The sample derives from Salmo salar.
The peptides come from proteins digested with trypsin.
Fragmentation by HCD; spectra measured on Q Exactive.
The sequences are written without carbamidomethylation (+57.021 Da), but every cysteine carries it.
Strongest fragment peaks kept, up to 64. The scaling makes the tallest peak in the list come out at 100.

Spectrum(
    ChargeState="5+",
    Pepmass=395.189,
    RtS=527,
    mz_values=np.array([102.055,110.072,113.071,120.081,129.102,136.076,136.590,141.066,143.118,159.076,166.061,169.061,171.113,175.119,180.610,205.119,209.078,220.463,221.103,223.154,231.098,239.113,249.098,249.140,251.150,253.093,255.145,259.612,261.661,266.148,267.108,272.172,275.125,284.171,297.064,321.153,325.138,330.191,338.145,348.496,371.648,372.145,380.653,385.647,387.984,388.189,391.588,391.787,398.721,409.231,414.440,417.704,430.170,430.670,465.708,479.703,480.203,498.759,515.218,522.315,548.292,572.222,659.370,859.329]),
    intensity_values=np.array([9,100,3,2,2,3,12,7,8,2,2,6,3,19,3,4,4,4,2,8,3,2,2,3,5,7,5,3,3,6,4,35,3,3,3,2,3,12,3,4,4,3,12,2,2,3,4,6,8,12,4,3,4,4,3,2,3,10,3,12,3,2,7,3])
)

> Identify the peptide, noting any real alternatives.
EGTEHDHAVAEHHIHPR, high

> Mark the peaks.
102.055	a1
110.072	imm. H
136.590	y2++
143.118	internal AV-CO
159.076	a2
169.061	b2-H2O
171.113	internal AV
175.119	y1
205.119	y3++
220.463	y5+++
223.154	internal HI-CO
231.098	internal TE
239.113	internal EH-CO
249.098	internal EH-H2O
251.150	internal HI
253.093	internal HD
255.145	y2-NH3
261.661	y4++
266.148	y6+++
267.108	internal EH
272.172	y2
275.125	internal HH
330.191	y5++
338.145	internal AEH
391.588	parent-H2O^5
391.787	parent-NH3^5
398.721	y6++
409.231	y3
430.170	b8-H2O++
430.670	b8-H2O++ 13C
479.703	b9-H2O++
480.203	b9-H2O++ 13C
498.759	y8++
515.218	b10-H2O++
522.315	y4
548.292	y9++
659.370	y5
859.329	b8-H2O